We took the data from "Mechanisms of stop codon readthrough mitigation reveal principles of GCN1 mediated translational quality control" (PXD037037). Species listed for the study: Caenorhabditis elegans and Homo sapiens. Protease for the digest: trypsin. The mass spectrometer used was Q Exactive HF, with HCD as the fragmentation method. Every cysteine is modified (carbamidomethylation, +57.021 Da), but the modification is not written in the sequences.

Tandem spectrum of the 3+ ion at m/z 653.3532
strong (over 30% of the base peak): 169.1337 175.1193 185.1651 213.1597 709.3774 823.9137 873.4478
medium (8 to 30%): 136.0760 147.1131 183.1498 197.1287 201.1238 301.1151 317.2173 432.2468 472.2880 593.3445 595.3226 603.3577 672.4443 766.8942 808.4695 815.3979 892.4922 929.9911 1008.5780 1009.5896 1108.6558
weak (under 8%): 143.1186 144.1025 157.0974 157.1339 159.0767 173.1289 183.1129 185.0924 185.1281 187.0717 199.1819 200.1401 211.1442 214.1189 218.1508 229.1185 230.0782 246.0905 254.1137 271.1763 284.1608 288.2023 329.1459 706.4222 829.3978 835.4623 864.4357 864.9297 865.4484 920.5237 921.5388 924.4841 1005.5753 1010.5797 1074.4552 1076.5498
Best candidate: VIVNDLDMDRDGTLLLR
Certainty: 99%
Modifications: none; Formula: C83H144N24O28S; Matched intensity: 58%; Cleavages seen: 10 of 16; Protein match: Calponin-homology (CH) domain-containing protein (fln-2, D0VWL6); Protein positions: 3122-3138; Protein's organism: Caenorhabditis elegans; Observed mass: 1957.038 Da; Order not fixed by the main ion series: L6-D7, M8-D9, R10-D11, G12-L15
Fragment annotation:
159.0767  internal-GT
175.1193  y1
185.1651  a2
201.1238  internal-DL-CO
213.1597  b2
214.1189  internal-VN
229.1185  internal-DL
230.0782  internal-ND
271.1763  y2-NH3
288.2023  y2
329.1459  internal-VND
472.2880  y8++
595.3226  y10++
672.4443  y6
709.3774  y12++
766.8942  y13++
815.3979  y14-NH3++
823.9137  y14++
864.4357  y15-H2O++
864.9297  y15-NH3++
873.4478  y15++
929.9911  y16++